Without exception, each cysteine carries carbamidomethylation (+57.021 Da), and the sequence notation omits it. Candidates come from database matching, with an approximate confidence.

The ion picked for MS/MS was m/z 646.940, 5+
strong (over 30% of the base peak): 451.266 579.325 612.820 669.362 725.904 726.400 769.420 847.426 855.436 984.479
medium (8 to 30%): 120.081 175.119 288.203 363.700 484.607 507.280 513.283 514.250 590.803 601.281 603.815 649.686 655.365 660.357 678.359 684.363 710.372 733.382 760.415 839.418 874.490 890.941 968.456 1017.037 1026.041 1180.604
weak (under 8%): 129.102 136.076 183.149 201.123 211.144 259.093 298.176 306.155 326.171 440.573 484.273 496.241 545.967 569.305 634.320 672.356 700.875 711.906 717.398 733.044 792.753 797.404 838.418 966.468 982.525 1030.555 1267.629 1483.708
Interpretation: KHNKPSGVTSTSLLSPLSESPVEEFQYIR
Probability correct: 99%
Chemical formula: C143H228N38O47
Calculated mass: 3229.6619 Da
Share of listed intensity explained: 86%
Neutral mass: 3229.664 Da
Order taken from the database: K1-T11, P16-L17, S18-E19, P21-V22
Peak annotations: imm. F (120.081), imm. Y (136.076), y1 (175.119), internal PL-CO (183.149), internal VT (201.123), internal PL (211.144), internal EE (259.093), y2 (288.203), internal LSP (298.176), internal PVE (326.171), y5 2+ (363.700), y3 (451.266), b14 3+ (484.273), b14 3+ iso1 (484.607), b15 3+ (513.283), internal PLSES (514.250), b11 2+ (569.305), y4 (579.325), y9 2+ (590.803), b12-H2O 2+ (603.815), b12 2+ (612.820), y10 2+ (634.320), b13-H2O 2+ (660.357), b13 2+ (669.362), b20 3+ (684.363), b14-NH3 2+ (717.398), b14 2+ (725.904), y5 (726.400), b15-H2O 2+ (760.415), b15 2+ (769.420), b23 3+ (792.753), y14 2+ (847.426), y6 (855.436), b17 2+ (874.490), y15 2+ (890.941), y7-H2O (966.468), b19 2+ (982.525), y7 (984.479), b20-H2O 2+ (1017.037), b20 2+ (1026.041), y9 (1180.604), y10 (1267.629), y12 (1483.708)

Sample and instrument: Sample conditions: run type: standard. The data were collected using HCD fragmentation. Material: synthetic peptides.